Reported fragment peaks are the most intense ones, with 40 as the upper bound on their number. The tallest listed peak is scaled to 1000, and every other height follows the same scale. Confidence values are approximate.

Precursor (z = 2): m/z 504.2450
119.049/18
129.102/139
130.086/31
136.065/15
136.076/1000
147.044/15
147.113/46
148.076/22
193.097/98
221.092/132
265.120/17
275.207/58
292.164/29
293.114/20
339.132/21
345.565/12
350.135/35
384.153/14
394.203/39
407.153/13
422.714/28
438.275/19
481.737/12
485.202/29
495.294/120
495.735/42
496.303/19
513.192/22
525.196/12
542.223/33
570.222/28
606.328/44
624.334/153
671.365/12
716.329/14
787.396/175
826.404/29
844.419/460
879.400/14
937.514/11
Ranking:
1. YGYEGYKK 99%
Calculated monoisotopic mass: 1006.4760 Da
Cleavages seen: 7 of 7
Source protein: Glutamate decarboxylase (CPZ25_017700, A0A4P9CDW7)
Location: 338-345
Taxon: Eubacterium maltosivorans
Annotated peaks: 136.08 Y immonium, 844.42 y7, 787.40 y6, 624.33 y5, 129.10 y1-H2O, 221.09 b2, 495.29 y4, 193.10 a2, 275.21 y2, 147.11 y1, 606.33 y5-H2O, 495.74 prec-NH3^2, 394.20 y6^2, 350.14 GYE internal, 542.22 a5, 130.09 y1-NH3, 826.40 y7-H2O, 485.20 a4, 292.16 YK internal, 422.71 y7^2, 570.22 b5, 513.19 b4, 293.11 YE internal, 438.28 y3, 265.12 YE-CO internal, 384.15 b3, 407.15 GYEG internal

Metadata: The biological material was derived from Eubacterium maltosivorans. Sample details: material: cells; medium: basal medium with 2.5 g/L peptone and 2.5 g/L yeast extract; treatment: carnitine; dose: 20 mM; time: late exponential phase. Protease used: trypsin. Tandem mass spectra were obtained on Orbitrap Exploris 480 by means of HCD fragmentation.